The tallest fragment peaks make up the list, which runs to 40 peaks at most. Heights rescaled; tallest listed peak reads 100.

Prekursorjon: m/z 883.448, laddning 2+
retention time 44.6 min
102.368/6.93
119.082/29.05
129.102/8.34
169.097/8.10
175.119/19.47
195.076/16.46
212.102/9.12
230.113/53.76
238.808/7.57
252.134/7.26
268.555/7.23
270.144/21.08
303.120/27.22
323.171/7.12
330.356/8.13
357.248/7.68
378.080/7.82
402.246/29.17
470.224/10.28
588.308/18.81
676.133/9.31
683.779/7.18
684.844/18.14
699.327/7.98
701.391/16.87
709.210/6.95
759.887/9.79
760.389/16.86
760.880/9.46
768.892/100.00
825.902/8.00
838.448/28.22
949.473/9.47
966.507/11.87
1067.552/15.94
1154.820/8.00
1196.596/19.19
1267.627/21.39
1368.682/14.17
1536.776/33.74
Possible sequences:
  TQPATAETQHIADQVR (secure, 99%)
Elemental formula: C73H120N24O27; Intensity explained: 73%; Backbone bonds with an ion: 11 of 15; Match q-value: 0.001; From protein: Cystatin-B (CSTB, P04080); Position in protein: 9-24; Precursor neutral mass: 1764.881 Da; Residues whose order the peaks leave open: T1-Q2, P3-A4, A12-D13, Q14-V15
Fragment assignments:
- 169.097: internal-PA
- 175.119: y1
- 212.102: b2-18
- 230.113: b2
- 252.134: internal-PAT-18
- 270.144: internal-PAT
- 402.246: y3
- 470.224: internal-PATAE
- 588.308: y5
- 684.844: y12^2
- 699.327: b7
- 701.391: y6
- 759.887: y14-18^2
- 760.389: y14-18^2+i
- 768.892: y14^2
- 838.448: y7
- 949.473: y8-17
- 966.507: y8
- 1067.552: y9
- 1196.596: y10
- 1267.627: y11
- 1368.682: y12
- 1536.776: y14

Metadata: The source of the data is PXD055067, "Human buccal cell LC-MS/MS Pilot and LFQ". organism=Homo sapiens. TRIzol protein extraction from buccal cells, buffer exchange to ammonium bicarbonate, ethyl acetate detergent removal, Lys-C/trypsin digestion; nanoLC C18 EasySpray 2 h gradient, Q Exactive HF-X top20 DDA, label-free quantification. The sample: material: buccal epithelial cells; clinical group: schizophrenia. Proteins were cut into peptides with trypsin. The spectra come from Q Exactive HF-X, and fragmentation was by HCD.